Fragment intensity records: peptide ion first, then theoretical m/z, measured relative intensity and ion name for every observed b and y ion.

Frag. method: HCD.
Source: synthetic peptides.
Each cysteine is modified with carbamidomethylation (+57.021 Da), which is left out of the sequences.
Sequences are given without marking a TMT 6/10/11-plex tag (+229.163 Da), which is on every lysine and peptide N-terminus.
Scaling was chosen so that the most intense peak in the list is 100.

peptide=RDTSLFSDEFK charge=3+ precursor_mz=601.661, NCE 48
| 193.64 | 12 | [b1++]
| 251.15 | 40 | [b2++]
| 301.68 | 9 | [b3++]
| 345.19 | 35 | [b4++]
| 376.28 | 100 | [y1]
| 386.27 | 18 | [b1]
| 401.73 | 13 | [b5++]
| 475.27 | 7 | [b6++]
| 501.30 | 10 | [b2]
| 523.34 | 50 | [y2]
| 576.30 | 14 | [b8++]
| 602.35 | 6 | [b3]
| 652.39 | 19 | [y3]
| 689.38 | 20 | [b4]
| 767.41 | 12 | [y4]
| 802.46 | 10 | [b5]
| 854.45 | 10 | [y5]
| 1151.59 | 8 | [b8]

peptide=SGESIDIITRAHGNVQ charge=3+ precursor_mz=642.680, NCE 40
| 147.08 | 44 | [y1]
| 246.14 | 10 | [y2]
| 317.20 | 8 | [b1]
| 374.22 | 8 | [b2]
| 503.27 | 43 | [b3]
| 554.27 | 3 | [y5]
| 590.30 | 79 | [b4]
| 651.37 | 24 | [b10++]
| 686.89 | 21 | [b11++]
| 703.38 | 13 | [b5]
| 755.41 | 6 | [b12++]
| 781.41 | 3 | [y7]
| 783.93 | 7 | [b13++]
| 818.41 | 100 | [b6]
| 840.95 | 23 | [b14++]
| 882.45 | 10 | [y8]
| 931.49 | 13 | [b7]
| 995.54 | 6 | [y9]
| 1044.58 | 4 | [b8]
| 1108.62 | 2 | [y10]
| 1145.63 | 2 | [b9]
| 1223.65 | 3 | [y11]

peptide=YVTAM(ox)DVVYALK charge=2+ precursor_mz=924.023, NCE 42
| 376.28 | 64 | [y1]
| 393.23 | 100 | [b1]
| 489.36 | 37 | [y2]
| 492.30 | 49 | [b2]
| 560.40 | 31 | [y3]
| 593.35 | 37 | [b3]
| 664.39 | 26 | [b4]
| 723.46 | 32 | [y4]
| 822.53 | 15 | [y5]
| 921.60 | 8 | [y6]
| 926.45 | 11 | [b6]
| 1025.52 | 5 | [b7]
| 1036.62 | 5 | [y7]
| 1124.59 | 3 | [b8]

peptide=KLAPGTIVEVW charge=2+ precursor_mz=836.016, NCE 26
| 205.10 | 3 | [y1]
| 304.17 | 4 | [y2]
| 513.84 | 4 | [b6++]
| 570.38 | 13 | [b7++]
| 587.43 | 1 | [b1]
| 619.92 | 22 | [b8++]
| 684.44 | 100 | [b9++]
| 700.51 | 2 | [b2]
| 733.97 | 71 | [b10++]
| 771.55 | 8 | [b3]
| 900.48 | 3 | [y8]
| 1026.67 | 2 | [b6]
| 1139.76 | 4 | [b7]
| 1238.82 | 4 | [b8]
| 1367.87 | 6 | [b9]

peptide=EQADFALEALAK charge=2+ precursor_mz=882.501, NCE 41
| 359.21 | 66 | [b1]
| 376.28 | 54 | [y1]
| 447.31 | 44 | [y2]
| 487.27 | 47 | [b2]
| 558.31 | 17 | [b3]
| 560.40 | 19 | [y3]
| 631.43 | 21 | [y4]
| 673.34 | 100 | [b4]
| 760.48 | 11 | [y5]
| 820.40 | 37 | [b5]
| 873.56 | 6 | [y6]
| 891.44 | 43 | [b6]
| 944.60 | 5 | [y7]
| 1004.53 | 17 | [b7]
| 1091.67 | 5 | [y8]
| 1133.57 | 20 | [b8]
| 1204.60 | 11 | [b9]
| 1206.69 | 2 | [y9]
| 1277.73 | 1 | [y10]
| 1317.69 | 3 | [b10]
| 1388.73 | 2 | [b11]

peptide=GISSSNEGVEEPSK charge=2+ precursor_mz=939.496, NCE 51
| 287.19 | 100 | [b1]
| 376.28 | 19 | [y1]
| 400.28 | 34 | [b2]
| 463.31 | 10 | [y2]
| 487.31 | 25 | [b3]
| 560.36 | 16 | [y3]
| 574.34 | 14 | [b4]
| 661.37 | 9 | [b5]
| 775.41 | 12 | [b6]
| 904.46 | 6 | [b7]
| 961.48 | 7 | [b8]

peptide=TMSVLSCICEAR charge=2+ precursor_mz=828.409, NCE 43
| 175.12 | 100 | [y1]
| 246.16 | 90 | [y2]
| 331.22 | 70 | [b1]
| 375.20 | 12 | [y3]
| 462.26 | 46 | [b2]
| 535.23 | 12 | [y4]
| 549.29 | 94 | [b3]
| 648.36 | 88 | [b4]
| 761.44 | 51 | [b5]
| 808.34 | 7 | [y6]
| 848.47 | 32 | [b6]
| 895.38 | 16 | [y7]
| 1107.53 | 11 | [y9]
| 1194.56 | 12 | [y10]
| 1325.60 | 19 | [y11]

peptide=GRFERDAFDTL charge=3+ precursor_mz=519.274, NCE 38
| 132.10 | 63 | [y1]
| 222.15 | 26 | [b2++]
| 233.15 | 37 | [y2]
| 360.21 | 21 | [b4++]
| 438.26 | 16 | [b5++]
| 495.77 | 47 | [b6++]
| 531.29 | 16 | [b7++]
| 604.82 | 32 | [b8++]
| 662.34 | 100 | [b9++]
| 712.86 | 5 | [b10++]
| 719.40 | 5 | [b4]

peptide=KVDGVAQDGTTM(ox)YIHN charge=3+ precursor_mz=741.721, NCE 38
| 133.06 | 4 | [y1]
| 270.12 | 100 | [y2]
| 294.22 | 8 | [b1++]
| 343.75 | 4 | [b2++]
| 383.20 | 8 | [y3]
| 401.27 | 83 | [b3++]
| 429.78 | 24 | [b4++]
| 479.31 | 40 | [b5++]
| 514.83 | 31 | [b6++]
| 546.27 | 3 | [y4]
| 578.86 | 33 | [b7++]
| 587.43 | 9 | [b1]
| 636.37 | 80 | [b8++]
| 664.88 | 32 | [b9++]
| 686.50 | 3 | [b2]
| 715.41 | 38 | [b10++]
| 765.93 | 32 | [b11++]
| 801.52 | 18 | [b3]
| 839.45 | 9 | [b12++]
| 858.54 | 5 | [b4]
| 920.98 | 3 | [b13++]
| 957.61 | 9 | [b5]
| 1028.65 | 8 | [b6]
| 1156.71 | 3 | [b7]
| 1271.74 | 4 | [b8]
| 1328.76 | 2 | [b9]
| 1429.81 | 1 | [b10]